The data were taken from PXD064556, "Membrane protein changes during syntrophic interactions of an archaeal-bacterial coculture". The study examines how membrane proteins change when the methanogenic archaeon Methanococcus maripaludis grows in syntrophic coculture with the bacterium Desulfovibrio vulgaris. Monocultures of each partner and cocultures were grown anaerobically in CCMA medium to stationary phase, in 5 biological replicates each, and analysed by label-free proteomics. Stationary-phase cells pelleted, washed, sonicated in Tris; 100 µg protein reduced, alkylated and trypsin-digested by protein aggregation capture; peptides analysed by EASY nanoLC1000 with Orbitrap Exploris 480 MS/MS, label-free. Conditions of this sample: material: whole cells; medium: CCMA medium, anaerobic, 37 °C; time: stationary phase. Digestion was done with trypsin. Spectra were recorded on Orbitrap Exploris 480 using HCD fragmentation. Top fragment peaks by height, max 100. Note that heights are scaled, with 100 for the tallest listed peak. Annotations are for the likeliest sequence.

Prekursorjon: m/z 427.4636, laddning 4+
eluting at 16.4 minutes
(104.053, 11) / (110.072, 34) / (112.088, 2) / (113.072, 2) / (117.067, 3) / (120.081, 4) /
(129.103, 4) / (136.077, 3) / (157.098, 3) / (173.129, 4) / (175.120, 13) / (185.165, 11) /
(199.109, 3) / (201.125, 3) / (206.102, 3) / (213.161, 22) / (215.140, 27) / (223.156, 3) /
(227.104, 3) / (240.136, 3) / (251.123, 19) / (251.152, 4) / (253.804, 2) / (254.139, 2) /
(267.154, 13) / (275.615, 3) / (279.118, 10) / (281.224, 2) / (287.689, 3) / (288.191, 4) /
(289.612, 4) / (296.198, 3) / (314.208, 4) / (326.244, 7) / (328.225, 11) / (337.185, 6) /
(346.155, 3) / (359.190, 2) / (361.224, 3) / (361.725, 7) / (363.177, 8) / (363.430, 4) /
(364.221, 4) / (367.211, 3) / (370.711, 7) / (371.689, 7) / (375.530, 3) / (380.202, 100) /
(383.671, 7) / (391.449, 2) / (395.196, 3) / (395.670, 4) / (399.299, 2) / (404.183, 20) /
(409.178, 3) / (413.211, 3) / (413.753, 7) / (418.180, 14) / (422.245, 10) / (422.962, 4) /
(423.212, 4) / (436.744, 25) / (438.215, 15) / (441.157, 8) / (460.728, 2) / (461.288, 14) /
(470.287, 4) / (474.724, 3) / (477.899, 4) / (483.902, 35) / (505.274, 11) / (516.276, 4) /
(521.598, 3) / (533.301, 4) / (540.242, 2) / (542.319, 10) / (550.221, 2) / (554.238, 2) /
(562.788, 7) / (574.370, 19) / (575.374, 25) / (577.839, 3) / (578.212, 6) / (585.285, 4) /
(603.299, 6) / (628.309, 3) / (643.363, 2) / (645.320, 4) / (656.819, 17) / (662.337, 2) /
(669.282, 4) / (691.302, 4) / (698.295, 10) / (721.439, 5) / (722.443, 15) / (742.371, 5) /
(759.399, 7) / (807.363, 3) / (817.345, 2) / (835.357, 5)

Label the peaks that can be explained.
y1 +R = 175.120, y4 +AMR = 533.301, y4^2 = 267.154, y6 +PE = 759.399, y6^2 = 380.202, y6^3 = 253.804, y7^2 +L = 436.744, y8^2 +H = 505.274, y8^3 = 337.185, y9^2 +D = 562.788, y9^3 = 375.530, y10^2 +M = 628.309, y11^2 +G = 656.819, y11^3 = 438.215, y12^3 +H = 483.902, y12^4 = 363.177, y13^3 +I = 521.598, y13^4 = 391.449, y14^4 +S = 413.211, b7 = 698.295, b8 +H = 835.357, b8^2 = 418.180, b9^2 +L = 474.724, y4-NH3 = 516.276, y5-NH3 = 645.320, y6-NH3 = 742.371, y6-NH3^2 = 371.689, b3-H2O = 240.136, b8-H2O = 817.345, b8-H2O^2 = 409.178, a2 = 117.067, a8 = 807.363, parent-H2O^4 = 422.962, int SI-CO = 173.129, int PE-CO = 199.109, int SI = 201.125, int IH-CO = 223.156, int PE = 227.104, int IH = 251.152, int AMR = 359.190, int HGMD = 441.157, int PEAMR = 585.285, immonium M = 104.053, immonium H = 110.072, immonium R-NH3 = 112.088, y12^4+i = 363.430, parent-H2O^4+i = 423.212

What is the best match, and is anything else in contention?
GSIHGMDHLPEAMRR [0.99]